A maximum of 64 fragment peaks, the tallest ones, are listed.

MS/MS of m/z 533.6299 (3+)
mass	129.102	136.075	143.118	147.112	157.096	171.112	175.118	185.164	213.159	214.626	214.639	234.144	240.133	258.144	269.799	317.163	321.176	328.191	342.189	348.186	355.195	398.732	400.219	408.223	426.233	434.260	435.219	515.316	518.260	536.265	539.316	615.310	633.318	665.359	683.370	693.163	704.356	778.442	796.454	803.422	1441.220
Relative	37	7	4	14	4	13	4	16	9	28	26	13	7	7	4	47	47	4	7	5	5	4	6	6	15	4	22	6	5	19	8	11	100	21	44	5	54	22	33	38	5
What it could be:
1. EKPSVAAIVAPTSSNK 99%
PTMs: none | Monoisotopic mass: 1597.8675 Da | Precursor error: +0.2 ppm | Share of listed intensity explained: 77% | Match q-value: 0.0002 | Protein match: ATP-citrate synthase (ATP-citrate (Pro-S-)-lyase) (NAMH_0714, B9L917) | Precursor neutral mass: 1597.868 Da | Residues the ladder does not order: E1-K2, S4-A7, S14-N15
Peak labels: y1-H2O = 129.102, internal-VA-CO = 143.118, y1 = 147.112, internal-VA = 171.112, internal-IV-CO = 185.164, internal-IV = 213.159, b2-H2O = 240.133, b2 = 258.144, y6++ = 317.163, b7++ = 342.189, y3 = 348.186, b3 = 355.195, b8++ = 398.732, internal-PSVAA = 426.233, y4 = 435.219, y5-H2O = 518.260, y5 = 536.265, internal-PSVAAI = 539.316, y6-H2O = 615.310, y6 = 633.318, b7-H2O = 665.359, b7 = 683.370, y7 = 704.356, b8-H2O = 778.442, b8 = 796.454, y8 = 803.422

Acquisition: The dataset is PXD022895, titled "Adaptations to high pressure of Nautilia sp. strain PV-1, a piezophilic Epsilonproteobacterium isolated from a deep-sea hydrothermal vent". The sample was taken from Nautilia sp. PV-1. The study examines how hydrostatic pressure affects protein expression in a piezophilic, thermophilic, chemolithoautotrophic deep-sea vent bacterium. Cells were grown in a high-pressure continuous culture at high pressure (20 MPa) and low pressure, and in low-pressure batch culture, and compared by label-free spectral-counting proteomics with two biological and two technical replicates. Sample conditions: strain: PV-1; material: cells; genome: NZ_CP026530. The proteins had been digested by trypsin. Acquisition was done on Q Exactive HF.